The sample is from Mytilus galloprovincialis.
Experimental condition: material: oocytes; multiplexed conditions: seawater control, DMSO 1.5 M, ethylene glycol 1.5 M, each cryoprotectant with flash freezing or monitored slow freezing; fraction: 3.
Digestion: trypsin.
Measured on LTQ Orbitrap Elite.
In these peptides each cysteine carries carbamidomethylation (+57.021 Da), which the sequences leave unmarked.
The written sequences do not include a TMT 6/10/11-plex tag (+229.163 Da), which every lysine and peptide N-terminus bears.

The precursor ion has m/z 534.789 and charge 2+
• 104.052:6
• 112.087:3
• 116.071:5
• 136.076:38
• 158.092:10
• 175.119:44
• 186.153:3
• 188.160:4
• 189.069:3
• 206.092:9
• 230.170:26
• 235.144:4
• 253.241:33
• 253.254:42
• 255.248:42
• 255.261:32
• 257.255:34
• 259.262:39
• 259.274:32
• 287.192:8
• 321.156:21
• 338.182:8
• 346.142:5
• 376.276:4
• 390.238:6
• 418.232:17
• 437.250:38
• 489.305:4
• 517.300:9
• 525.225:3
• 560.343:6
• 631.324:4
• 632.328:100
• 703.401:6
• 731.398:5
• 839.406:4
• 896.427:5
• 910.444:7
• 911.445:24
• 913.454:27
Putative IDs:
1. GMVDVYR - 99%
Modified residues: only the fixed ones | Molecular formula: C44[13C]4H78N11[15N]O13S | Calculated monoisotopic mass: 1067.5637 Da | Share of listed intensity explained: 49% | Cleavages seen: 6 of 6 | Source protein: ADP/ATP translocase (MGAL_10B012675, A0A8B6GV47) | Residues: 156-162 | Protein's organism: Mytilus galloprovincialis | Neutral mass: 1067.563 Da | Cleavage: one end was not made by the enzyme | Residues whose order the peaks leave open: none
Peak annotations:
• 104.052:6 "immonium M"
• 112.087:3 "immonium R-NH3"
• 116.071:5 "unknown"
• 136.076:38 "immonium Y"
• 158.092:10 "y1-NH3"
• 175.119:44 "y1"
• 186.153:3 "unknown"
• 188.160:4 "unknown"
• 189.069:3 "unknown"
• 206.092:9 "unknown"
• 230.170:26 "tag ion"
• 235.144:4 "unknown"
• 253.241:33 "unknown"
• 253.254:42 "unknown"
• 255.248:42 "unknown"
• 255.261:32 "unknown"
• 257.255:34 "unknown"
• 259.262:39 "unknown"
• 259.274:32 "unknown"
• 287.192:8 "b1"
• 321.156:21 "y2-NH3"
• 338.182:8 "y2"
• 346.142:5 "int. MVD"
• 376.276:4 "unknown"
• 390.238:6 "a2"
• 418.232:17 "b2"
• 437.250:38 "y3"
• 489.305:4 "a3"
• 517.300:9 "b3"
• 525.225:3 "unknown"
• 560.343:6 "unknown"
• 631.324:4 "unknown"
• 632.328:100 "b4"
• 703.401:6 "a5"
• 731.398:5 "b5"
• 839.406:4 "unknown"
• 896.427:5 "unknown"
• 910.444:7 "unknown"
• 911.445:24 "unknown"
• 913.454:27 "unknown"